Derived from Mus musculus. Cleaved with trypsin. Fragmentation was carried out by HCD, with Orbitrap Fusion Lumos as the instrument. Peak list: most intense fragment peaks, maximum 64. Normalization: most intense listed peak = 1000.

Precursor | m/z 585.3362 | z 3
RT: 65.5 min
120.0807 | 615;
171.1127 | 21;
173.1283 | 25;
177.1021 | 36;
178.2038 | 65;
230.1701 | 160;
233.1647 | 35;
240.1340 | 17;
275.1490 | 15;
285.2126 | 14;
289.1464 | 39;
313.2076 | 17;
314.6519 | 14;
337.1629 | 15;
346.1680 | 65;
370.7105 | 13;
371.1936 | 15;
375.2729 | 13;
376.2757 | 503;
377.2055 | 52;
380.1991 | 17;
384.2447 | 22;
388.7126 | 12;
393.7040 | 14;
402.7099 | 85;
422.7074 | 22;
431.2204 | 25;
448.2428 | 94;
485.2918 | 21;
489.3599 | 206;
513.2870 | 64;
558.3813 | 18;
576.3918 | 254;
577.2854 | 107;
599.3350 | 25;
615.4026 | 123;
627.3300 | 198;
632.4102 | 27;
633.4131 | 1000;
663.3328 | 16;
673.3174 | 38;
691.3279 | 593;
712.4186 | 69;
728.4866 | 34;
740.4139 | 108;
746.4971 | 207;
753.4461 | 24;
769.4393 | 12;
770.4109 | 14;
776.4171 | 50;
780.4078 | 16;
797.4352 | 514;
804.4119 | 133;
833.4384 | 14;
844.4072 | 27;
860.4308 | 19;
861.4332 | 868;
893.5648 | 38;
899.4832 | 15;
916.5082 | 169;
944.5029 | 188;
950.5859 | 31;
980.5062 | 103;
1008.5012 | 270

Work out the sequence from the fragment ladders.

The uncharged mass of the precursor at m/z 585.3362 (3+) is 1752.987 Da.

Reading from the C-terminal end, the y series starts at water plus a proton (19.018):
y1 376.2757: +357.2579 = K(+229.16)
y2 489.3599: +113.0842 = L/I
y3 576.3918: +87.0319 = S
y4 633.4131: +57.0213 = G
y5 746.4971: +113.0840 = L/I
y6 893.5648: +147.0677 = F
y7 950.5859: +57.0211 = G
From the final y ion to the full peptide (MH+): 803.41 = a stretch that the mass alone does not identify

The b ions, taken from the N-terminus, build up from a proton (1.007):
b1 377.2055: +376.1982 = M(+15.99) with the terminal +229.16
b2 448.2428: +71.0373 = A
b3 577.2854: +129.0426 = E
b4 691.3279: +114.0425 = N
b5 804.4119: +113.0840 = L/I
b6 861.4332: +57.0213 = G
b7 1008.5012: +147.0680 = F

The peptide [TMT6plex]-M[Oxidation]AENLGFLGSLK[TMT6plex] is the match, with a theoretical mass of 1752.985 Da. The steps do not tell L from I, so the letters chosen there are not shown by the ladders.

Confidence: 0.99
Labelled peaks:
y4 633.4131
b6 861.4332
immonium F 120.0807
b4 691.3279
b6-CH4SO 797.4352
y1 376.2757
b7 1008.5012
y3 576.3918
y5 746.4971
y2 489.3599
b4-CH4SO 627.3300
b7-CH4SO 944.5029
intact tag 230.1701
b5 804.4119
y4-H2O 615.4026
b5-CH4SO 740.4139
b3 577.2854
a7 980.5062
b2 448.2428
b3-CH4SO 513.2870
b1 377.2055
a5 776.4171
y6 893.5648
b4-H2O 673.3174
y5-H2O 728.4866
y7 950.5859
b6-NH3 844.4072
b2-CH4SO 384.2447
internal LG 171.1127
y3-H2O 558.3813
a4 663.3328
a6 833.4384